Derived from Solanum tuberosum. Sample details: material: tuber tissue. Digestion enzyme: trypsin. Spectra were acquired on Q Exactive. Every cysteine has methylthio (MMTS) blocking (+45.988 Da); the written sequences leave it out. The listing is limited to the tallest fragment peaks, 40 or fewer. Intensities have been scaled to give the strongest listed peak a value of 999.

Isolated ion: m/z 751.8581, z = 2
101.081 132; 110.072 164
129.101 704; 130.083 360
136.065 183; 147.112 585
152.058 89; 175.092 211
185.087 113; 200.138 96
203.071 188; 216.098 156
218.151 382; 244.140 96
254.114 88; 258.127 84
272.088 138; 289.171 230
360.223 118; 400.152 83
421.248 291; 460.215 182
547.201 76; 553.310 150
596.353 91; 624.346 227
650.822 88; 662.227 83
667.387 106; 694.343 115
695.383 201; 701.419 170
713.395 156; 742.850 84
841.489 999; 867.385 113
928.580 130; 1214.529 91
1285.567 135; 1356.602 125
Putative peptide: DSSQEDPREVAAAK (99%)
Elemental formula: C60H99N19O26 | Calculated mass: 1501.7009 Da | Precursor mass error: +0.5 ppm | Bond coverage: 8 of 13 | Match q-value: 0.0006
Fragment assignments:
- y1-H2O, 129.101
- y1, 147.112
- y2-H2O, 200.138
- internal SQ, 216.098
- y2, 218.151
- b3-H2O, 272.088
- y4, 360.223
- b4-H2O, 400.152
- y8++, 421.248
- b5, 547.201
- internal PREVA, 553.310
- internal PREVAA, 624.346
- y12++, 650.822
- b6, 662.227
- y13++, 694.343
- prec-H2O++, 742.850
- y8, 841.489
- b11, 1214.529
- b12, 1285.567
- b13, 1356.602